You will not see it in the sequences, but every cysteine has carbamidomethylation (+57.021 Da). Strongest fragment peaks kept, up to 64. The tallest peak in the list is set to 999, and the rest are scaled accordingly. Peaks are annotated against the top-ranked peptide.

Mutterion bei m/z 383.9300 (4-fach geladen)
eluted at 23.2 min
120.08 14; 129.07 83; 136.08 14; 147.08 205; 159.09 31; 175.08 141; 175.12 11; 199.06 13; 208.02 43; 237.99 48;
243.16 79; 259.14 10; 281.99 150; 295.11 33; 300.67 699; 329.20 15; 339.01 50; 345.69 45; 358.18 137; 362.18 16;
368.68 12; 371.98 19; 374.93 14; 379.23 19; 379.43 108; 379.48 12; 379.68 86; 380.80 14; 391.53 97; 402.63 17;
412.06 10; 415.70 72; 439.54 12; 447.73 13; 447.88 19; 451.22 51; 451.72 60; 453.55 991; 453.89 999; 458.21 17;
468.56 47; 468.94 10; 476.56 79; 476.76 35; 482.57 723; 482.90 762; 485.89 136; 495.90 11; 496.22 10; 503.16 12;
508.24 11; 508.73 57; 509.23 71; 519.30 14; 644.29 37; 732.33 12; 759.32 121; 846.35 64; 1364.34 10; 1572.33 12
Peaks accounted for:
358.18 → y6 2+
415.70 → y7 2+
Top candidate: SSWRN[Deamidated]ADDDRGPR - 0.50 / SSWRNADDDRGPR picked at isotope +1 - 0.10
Deamidation and a 13C precursor both add about 1 Da.

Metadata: Sample from Homo sapiens. For digestion, trypsin was used. Fragmented by HCD.